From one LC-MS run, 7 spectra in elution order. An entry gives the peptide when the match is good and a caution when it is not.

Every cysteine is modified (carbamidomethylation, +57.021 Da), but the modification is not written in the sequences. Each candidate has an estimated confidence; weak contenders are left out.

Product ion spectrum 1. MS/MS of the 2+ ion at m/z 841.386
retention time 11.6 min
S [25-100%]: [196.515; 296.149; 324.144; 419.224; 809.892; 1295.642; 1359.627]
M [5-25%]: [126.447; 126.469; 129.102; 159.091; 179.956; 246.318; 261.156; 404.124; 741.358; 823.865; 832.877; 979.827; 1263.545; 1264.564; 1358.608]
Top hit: HWGTM(+15.99)KEDYVGTNK (60%)
Observed mass: 1680.757 Da
Peaks accounted for: y1-H2O (129.102), imm(W) (159.091), y2 (261.156), a2 (296.149), b2 (324.144), y4 (419.224), parent-NH3++ (832.877), b10 (1263.545), y12 (1358.608)

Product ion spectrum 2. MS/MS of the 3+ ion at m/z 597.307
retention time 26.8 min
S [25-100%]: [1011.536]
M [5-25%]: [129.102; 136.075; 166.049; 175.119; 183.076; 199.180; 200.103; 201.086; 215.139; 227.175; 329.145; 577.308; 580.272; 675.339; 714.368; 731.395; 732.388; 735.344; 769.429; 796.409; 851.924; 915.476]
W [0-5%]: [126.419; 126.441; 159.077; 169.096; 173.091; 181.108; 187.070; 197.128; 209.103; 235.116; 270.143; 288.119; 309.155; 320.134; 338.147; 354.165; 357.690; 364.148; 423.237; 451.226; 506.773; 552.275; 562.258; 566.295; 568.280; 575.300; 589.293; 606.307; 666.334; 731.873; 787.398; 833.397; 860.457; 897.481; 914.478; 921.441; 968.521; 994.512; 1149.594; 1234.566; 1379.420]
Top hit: AQEIEAHPSLHAMVTR (90%)
Calculated mass: 1788.8941 Da
Share of listed intensity explained: 53%
Bond coverage: 7 of 15
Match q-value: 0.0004
Organism: Sordaria macrospora
Observed mass: 1788.899 Da
Peaks accounted for: internal EA-CO (173.091), y1 (175.119), internal AH-CO (181.108), b2-NH3 (183.076), b2 (200.103), internal EA (201.086), internal AH (209.103), internal EAH-H2O (320.134), b3 (329.145), internal EAH (338.147), y6++ (357.690), internal IEAH (451.226), y10-NH3++ (566.295), y5 (577.308), y12-NH3++ (666.334), y6 (714.368), y13++ (731.395), y14-NH3++ (787.398), y8 (914.478), y9-NH3 (994.512), y9 (1011.536)

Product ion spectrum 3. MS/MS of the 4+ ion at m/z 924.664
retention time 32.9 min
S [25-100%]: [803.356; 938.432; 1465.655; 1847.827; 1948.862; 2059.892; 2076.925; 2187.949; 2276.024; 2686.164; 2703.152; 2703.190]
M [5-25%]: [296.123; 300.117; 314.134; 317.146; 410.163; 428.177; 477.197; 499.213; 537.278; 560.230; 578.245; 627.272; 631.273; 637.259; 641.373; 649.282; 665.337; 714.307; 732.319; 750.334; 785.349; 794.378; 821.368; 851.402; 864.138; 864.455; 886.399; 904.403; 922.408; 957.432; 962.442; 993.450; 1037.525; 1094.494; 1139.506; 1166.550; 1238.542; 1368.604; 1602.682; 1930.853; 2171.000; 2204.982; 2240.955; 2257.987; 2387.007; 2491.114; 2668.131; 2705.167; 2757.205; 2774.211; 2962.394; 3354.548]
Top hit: TAPSEYTATAPDSQAQQTGTSHPSDEVSGEQQYAR (99%)
Calculated mass: 3694.6255 Da
Share of listed intensity explained: 74%
Bond coverage: 19 of 34
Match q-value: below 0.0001
Organism: Sordaria macrospora
Observed mass: 3694.627 Da
Peaks accounted for: internal PSE-H2O (296.123), internal PDS (300.117), internal PSE (314.134), internal PDSQ (428.177), internal PSEY (477.197), internal PDSQA (499.213), y4 (537.278), internal PSEYT (578.245), internal PDSQAQ (627.272), b6-H2O (631.273), b6 (649.282), y5 (665.337), b7-H2O (732.319), b7 (750.334), y6 (794.378), b8-H2O (803.356), b8 (821.368), y7 (851.402), b9-H2O (904.403), b9 (922.408), y8 (938.432), b10 (993.450), y10 (1166.550), y12 (1368.604), y13 (1465.655), b16-NH3 (1602.682), y17 (1847.827), y18-H2O (1930.853), y18 (1948.862), y19-NH3 (2059.892), y19 (2076.925), y20-NH3 (2187.949), y20 (2204.982), y21 (2276.024), y23 (2491.114), y25-NH3 (2686.164), y25 (2703.190), y26-NH3 (2757.205), y26 (2774.211)

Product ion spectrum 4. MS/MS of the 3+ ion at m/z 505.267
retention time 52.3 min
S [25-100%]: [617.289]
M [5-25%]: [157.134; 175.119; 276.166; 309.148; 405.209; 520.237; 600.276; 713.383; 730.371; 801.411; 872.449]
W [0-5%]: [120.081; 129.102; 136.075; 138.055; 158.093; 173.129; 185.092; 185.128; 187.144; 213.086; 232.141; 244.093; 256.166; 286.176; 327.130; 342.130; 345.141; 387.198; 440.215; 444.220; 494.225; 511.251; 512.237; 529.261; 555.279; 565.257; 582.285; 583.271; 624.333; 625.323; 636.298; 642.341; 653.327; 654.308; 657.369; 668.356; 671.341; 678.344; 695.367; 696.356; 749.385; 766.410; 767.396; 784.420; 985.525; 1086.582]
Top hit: ALNETLAALPDETR (99%)
Calculated mass: 1512.7784 Da
Share of listed intensity explained: 84%
Bond coverage: 11 of 13
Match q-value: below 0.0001
Organism: Sordaria macrospora
Observed mass: 1512.779 Da
Peaks accounted for: a2 (157.134), y1-NH3 (158.093), y1 (175.119), internal PD-CO (185.092), b2 (185.128), internal PD (213.086), internal NE (244.093), internal LAA (256.166), y2 (276.166), internal TLA (286.176), y5++ (309.148), internal NET-H2O (327.130), internal PDE (342.130), internal NET (345.141), y3-H2O (387.198), y3 (405.209), b5-H2O (511.251), b5-NH3 (512.237), y4 (520.237), b5 (529.261), y5 (617.289), b6-H2O (624.333), b6-NH3 (625.323), b6 (642.341), b7-H2O (695.367), b7-NH3 (696.356), b7 (713.383), y6 (730.371), b8-H2O (766.410), b8-NH3 (767.396), b8 (784.420), y7 (801.411), y8 (872.449), y9 (985.525), y10 (1086.582)

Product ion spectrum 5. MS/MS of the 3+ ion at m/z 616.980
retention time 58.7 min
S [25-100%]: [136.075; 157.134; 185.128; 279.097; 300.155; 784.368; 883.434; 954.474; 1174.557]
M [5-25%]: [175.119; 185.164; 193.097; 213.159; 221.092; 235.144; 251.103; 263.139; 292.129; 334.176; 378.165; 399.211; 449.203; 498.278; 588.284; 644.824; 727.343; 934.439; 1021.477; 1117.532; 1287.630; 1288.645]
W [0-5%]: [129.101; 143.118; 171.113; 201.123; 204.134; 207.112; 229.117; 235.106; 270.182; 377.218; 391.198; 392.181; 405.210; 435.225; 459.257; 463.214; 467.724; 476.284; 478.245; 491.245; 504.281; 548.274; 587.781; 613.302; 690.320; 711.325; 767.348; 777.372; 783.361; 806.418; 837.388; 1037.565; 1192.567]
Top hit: ALDYVLGYAVGNDVSHR (99%)
Calculated mass: 1847.9166 Da
Share of listed intensity explained: 85%
Bond coverage: 14 of 16
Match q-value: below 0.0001
Organism: Sordaria macrospora
Observed mass: 1847.918 Da
Peaks accounted for: imm(Y) (136.075), internal LG-CO (143.118), a2 (157.134), internal LG (171.113), y1 (175.119), b2 (185.128), internal VL-CO (185.164), internal GY-CO (193.097), internal LD-CO (201.123), internal YA-CO (207.112), internal VL (213.159), internal GY (221.092), internal LD (229.117), internal YA (235.106), internal YV-CO (235.144), internal DY-CO (251.103), internal YV (263.139), internal VLG (270.182), internal DY (279.097), internal GYA (292.129), b3 (300.155), internal LGY (334.176), internal DYV (378.165), internal GYAV (391.198), internal LDY (392.181), y3 (399.211), internal LGYA (405.210), a4 (435.225), b4 (463.214), y4 (498.278), y11++ (587.781), y5 (613.302), y6 (727.343), y7-NH3 (767.348), y7 (784.368), y8 (883.434), y9 (954.474), y10 (1117.532), y11 (1174.557), y12 (1287.630)

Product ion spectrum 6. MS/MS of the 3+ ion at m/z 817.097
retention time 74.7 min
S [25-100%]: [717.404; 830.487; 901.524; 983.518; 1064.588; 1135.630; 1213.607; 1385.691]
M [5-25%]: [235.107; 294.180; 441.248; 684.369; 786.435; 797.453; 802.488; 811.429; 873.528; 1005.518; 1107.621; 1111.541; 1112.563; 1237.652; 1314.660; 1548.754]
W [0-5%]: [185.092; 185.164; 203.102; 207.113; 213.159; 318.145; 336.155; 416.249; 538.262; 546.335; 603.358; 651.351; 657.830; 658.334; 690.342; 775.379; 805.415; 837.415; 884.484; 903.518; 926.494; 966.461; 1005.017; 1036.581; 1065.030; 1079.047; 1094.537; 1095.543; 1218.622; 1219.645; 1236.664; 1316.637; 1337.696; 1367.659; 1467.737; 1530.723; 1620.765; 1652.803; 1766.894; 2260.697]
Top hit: RLYIGNLAYATTEGELKDFFK (99%)
Calculated mass: 2448.2689 Da
Share of listed intensity explained: 83%
Bond coverage: 15 of 20
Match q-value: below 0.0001
Organism: Sordaria macrospora
Observed mass: 2448.269 Da
Peaks accounted for: internal TT-H2O (185.092), internal TT (203.102), internal AY-CO (207.113), internal AY (235.107), y2 (294.180), internal YAT-H2O (318.145), internal YAT (336.155), y3 (441.248), y4-H2O (538.262), b4 (546.335), b5 (603.358), y11++ (657.830), y5 (684.369), b6 (717.404), y6 (797.453), a7 (802.488), b7 (830.487), a8 (873.528), b8 (901.524), y7 (926.494), y8 (983.518), b18++ (1005.017), b9 (1064.588), y9-NH3 (1095.543), a10 (1107.621), y9 (1112.563), b10 (1135.630), y10 (1213.607), b11-NH3 (1219.645), b11 (1236.664), y11 (1314.660), y12 (1385.691), y13 (1548.754)

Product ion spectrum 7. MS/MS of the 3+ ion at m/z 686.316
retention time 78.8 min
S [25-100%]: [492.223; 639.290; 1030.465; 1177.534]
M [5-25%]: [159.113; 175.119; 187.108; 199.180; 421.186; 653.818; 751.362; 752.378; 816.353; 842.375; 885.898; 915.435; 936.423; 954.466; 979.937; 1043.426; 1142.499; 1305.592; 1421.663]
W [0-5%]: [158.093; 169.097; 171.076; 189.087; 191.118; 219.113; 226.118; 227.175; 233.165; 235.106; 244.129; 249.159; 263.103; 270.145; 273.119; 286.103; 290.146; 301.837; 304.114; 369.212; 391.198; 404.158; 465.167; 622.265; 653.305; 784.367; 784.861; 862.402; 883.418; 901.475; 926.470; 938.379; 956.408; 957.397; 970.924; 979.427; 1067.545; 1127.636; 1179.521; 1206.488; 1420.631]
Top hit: VSTSDFDKFDYIFAMDR (99%)
Calculated mass: 2055.9248 Da
Share of listed intensity explained: 69%
Bond coverage: 12 of 16
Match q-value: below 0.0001
Organism: Sordaria macrospora
Observed mass: 2055.926 Da
Peaks accounted for: y1-NH3 (158.093), a2 (159.113), b2-H2O (169.097), internal ST-H2O (171.076), y1 (175.119), b2 (187.108), internal ST (189.087), internal FA-CO (191.118), internal FA (219.113), internal DF-CO (235.106), internal DK (244.129), internal DF (263.103), b3-H2O (270.145), y2-NH3 (273.119), internal TSD-H2O (286.103), y2 (290.146), internal TSD (304.114), internal FDK (391.198), y3-NH3 (404.158), y3 (421.186), y4 (492.223), y5-NH3 (622.265), y5 (639.290), y6 (752.378), y12++ (784.367), y7 (915.435), y16-NH3++ (970.924), y16++ (979.427), y8 (1030.465), b10 (1142.499), y9 (1177.534)

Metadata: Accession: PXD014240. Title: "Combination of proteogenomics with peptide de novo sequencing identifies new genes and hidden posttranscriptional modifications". Origin (species): Sordaria macrospora. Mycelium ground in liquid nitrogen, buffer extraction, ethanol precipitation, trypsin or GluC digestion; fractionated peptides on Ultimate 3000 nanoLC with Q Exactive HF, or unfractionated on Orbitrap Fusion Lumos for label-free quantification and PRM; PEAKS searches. The sample was digested using trypsin.